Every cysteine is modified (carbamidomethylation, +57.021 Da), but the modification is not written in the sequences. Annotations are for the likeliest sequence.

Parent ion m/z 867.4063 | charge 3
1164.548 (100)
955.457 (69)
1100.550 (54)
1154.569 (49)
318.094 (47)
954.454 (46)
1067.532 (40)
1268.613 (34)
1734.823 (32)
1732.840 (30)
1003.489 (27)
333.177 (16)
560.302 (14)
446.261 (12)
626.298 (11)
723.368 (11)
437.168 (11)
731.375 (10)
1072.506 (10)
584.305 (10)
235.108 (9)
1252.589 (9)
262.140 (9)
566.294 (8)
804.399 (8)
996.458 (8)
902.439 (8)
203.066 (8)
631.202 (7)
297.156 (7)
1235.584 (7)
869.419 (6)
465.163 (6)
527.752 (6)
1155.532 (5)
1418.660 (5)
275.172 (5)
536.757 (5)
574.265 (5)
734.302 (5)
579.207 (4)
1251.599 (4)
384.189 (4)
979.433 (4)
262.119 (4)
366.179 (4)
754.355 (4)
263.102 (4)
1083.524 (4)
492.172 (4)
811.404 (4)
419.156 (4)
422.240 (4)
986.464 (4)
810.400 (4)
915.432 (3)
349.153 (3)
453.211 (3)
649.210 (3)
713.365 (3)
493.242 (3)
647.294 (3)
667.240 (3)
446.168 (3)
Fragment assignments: {"y3 +GAK": 275.172, "y4 +F": 422.240, "y6 +GM[+15.9949]": 626.298, "y7 +Q": 754.355, "y9 +QN": 996.458, "y11 +PA": 1164.548, "y12 +A": 1235.584, "b5": 384.189, "b7 +SL": 584.305, "b8 +F": 731.375, "b10 +GN": 902.439, "b11 +T": 1003.489, "y8-CH4SO": 804.399, "y9-NH3": 979.433, "y11-CH4SO": 1100.550, "y11-NH3 2+": 574.265, "b5-H2O": 366.179, "b6-H2O": 453.211, "b7-H2O": 566.294, "b8-H2O": 713.365, "b11-NH3": 986.464, "b12-H2O": 1072.506, "b16-H2O": 1418.660, "internal PAQ": 297.156}
Match: PAGGTSLFGNTSTSSAPAQNQGM[+15.9949]FGAK (confidence 90%)
Formula: C109H170N32O40S; Bond coverage: 12 of 26; Measured neutral mass: 2599.197 Da; Residues the ladder does not order: P1-T5, S6-L7, G9-N10, S12-S15, P17-A18, Q19-N20, G22-M23, G25-K27

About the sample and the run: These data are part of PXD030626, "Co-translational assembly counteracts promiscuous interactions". Species sampled: Saccharomyces cerevisiae. Sample details: material: affinity pull-down eluate. Digestion was done with trypsin. Acquisition was done on Orbitrap Fusion Lumos. Where isotope peaks gave a fragment's charge, it was converted to its singly charged m/z.